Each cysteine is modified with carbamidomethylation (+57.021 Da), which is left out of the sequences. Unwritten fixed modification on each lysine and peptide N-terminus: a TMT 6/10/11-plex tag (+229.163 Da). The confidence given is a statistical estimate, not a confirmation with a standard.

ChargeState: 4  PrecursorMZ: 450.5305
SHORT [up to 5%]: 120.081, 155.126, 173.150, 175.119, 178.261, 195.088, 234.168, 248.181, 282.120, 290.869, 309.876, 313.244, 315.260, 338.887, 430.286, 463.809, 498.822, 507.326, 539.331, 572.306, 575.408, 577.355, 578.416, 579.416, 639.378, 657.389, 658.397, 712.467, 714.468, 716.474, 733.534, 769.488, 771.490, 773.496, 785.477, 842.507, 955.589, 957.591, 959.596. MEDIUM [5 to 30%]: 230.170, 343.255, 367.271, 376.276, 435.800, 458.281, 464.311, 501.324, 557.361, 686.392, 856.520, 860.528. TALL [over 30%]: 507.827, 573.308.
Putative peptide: IDDIVSGHKK (0.99)
Chemical formula: C72[13C]12H142N17[15N]3O22 | Mass error: +0.4 ppm | Bond coverage: 9 of 9 | From protein: T-complex protein 1 subunit gamma (Cct3, G3HG83) | Protein positions: 519-528 | Measured neutral mass: 1798.093 Da
Peak annotations: 573.308 [b3], 507.827 [y5^2], 230.170 [whole tag], 686.392 [b4], 458.281 [b2], 464.311 [y4^2], 376.276 [y1], 367.271 [y2^2], 557.361 [y6^2], 435.800 [y3^2], 343.255 [b1], 290.869 [y3^3], 658.397 [a4], 315.260 [a1], 639.378 [internal-SGHK], 338.887 [y5^3], 498.822 [y5-H2O^2], 430.286 [a2], 195.088 [internal-GH], 309.876 [y4^3], 282.120 [internal-SGH], 733.534 [y2]

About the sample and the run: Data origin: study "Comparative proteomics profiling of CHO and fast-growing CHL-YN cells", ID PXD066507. This one is from Cricetulus griseus. Conditions of this sample: tmt channels: CHO-K1-IgG cells, CHL-YN-IgG cells, lung tissue (triplicates); fraction: 12. Enzyme: trypsin. Recorded with HCD fragmentation (instrument: Orbitrap Fusion Lumos).